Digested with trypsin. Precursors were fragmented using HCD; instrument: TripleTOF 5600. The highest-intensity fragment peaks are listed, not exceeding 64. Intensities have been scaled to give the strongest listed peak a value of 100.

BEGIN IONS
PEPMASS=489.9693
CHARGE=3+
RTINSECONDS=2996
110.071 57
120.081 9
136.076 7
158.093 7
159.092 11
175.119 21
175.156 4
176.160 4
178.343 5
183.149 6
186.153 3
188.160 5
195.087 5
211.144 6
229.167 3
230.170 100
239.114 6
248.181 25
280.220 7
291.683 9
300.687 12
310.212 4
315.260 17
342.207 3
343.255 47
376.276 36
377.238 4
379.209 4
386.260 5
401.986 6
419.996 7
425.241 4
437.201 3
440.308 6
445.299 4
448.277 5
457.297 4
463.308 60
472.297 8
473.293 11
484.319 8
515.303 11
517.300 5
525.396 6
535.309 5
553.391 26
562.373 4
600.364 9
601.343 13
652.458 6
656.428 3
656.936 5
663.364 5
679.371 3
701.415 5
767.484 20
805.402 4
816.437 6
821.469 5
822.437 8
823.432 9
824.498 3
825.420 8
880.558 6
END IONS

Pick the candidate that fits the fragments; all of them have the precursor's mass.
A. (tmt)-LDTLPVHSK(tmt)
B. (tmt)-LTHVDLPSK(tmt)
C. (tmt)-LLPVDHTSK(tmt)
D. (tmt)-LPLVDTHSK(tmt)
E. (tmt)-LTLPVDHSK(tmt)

D - (tmt)-LPLVDTHSK(tmt). Tally of matched b and y ions: 5 for A, 3 for B, 8 for C, 11 for D and 5 for E.

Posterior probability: 99%
Assignments: 376.276 y1, 463.308 y2, 600.364 y3, 300.687 y3 2+, 701.415 y4, 816.437 y5, 343.255 b1, 440.308 b2, 553.391 b3, 652.458 b4, 767.484 b5, 445.299 y2-H2O, 291.683 y3-H2O 2+, 342.207 y4-H2O 2+, 315.260 a1, 525.396 a3, 183.149 internal PL-CO, 211.144 internal PL, 239.114 internal TH, 310.212 internal PLV, 425.241 internal PLVD, 110.071 H immonium, 230.170 whole tag